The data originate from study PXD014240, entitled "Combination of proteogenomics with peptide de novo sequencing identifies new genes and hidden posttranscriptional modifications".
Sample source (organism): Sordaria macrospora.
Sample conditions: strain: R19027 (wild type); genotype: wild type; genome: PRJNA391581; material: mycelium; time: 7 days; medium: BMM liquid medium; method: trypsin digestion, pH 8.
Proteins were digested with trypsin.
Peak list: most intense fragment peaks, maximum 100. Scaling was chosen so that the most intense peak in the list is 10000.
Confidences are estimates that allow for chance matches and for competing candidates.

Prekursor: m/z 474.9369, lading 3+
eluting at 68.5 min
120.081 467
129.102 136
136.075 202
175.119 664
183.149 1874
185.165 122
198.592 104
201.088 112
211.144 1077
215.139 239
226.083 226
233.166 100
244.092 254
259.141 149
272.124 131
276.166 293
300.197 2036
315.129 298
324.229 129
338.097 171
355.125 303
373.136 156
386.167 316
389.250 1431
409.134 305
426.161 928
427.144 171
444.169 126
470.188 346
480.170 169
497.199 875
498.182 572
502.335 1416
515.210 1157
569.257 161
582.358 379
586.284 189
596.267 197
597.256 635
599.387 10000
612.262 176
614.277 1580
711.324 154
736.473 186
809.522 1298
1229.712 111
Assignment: ENEAAVPIPLITR (confidence 99%)
Precursor error: +0.7 ppm
Backbone bonds with an ion: 11 of 12
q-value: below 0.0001
From protein: ubiquitinyl hydrolase 1 (SMACR_08750, A0A8S9A009)
Position in protein: 976-988
Protein's organism: Sordaria macrospora
Residues whose order the peaks leave open: E1-N2
Explained peaks:
y5+: 599.387
y5++: 300.197
int. PI-CO: 183.149
b6+: 614.277
y3+: 389.250
y4+: 502.335
y7+: 809.522
b5+: 515.210
int. PI: 211.144
b4-H2O+: 426.161
b5-H2O+: 497.199
y1+: 175.119
b6-NH3+: 597.256
b5-NH3+: 498.182
y5-NH3+: 582.358
int. NEAA: 386.167
b3-H2O+: 355.125
int. NEA: 315.129
y2+: 276.166
b2+: 244.092
int. IT: 215.139
b2-H2O+: 226.083
b6-H2O+: 596.267
a6+: 586.284
b4-NH3+: 427.144
b3+: 373.136
b7+: 711.324
y2-NH3+: 259.141
int. EAA: 272.124
int. IPL: 324.229
b4+: 444.169
int. EA: 201.088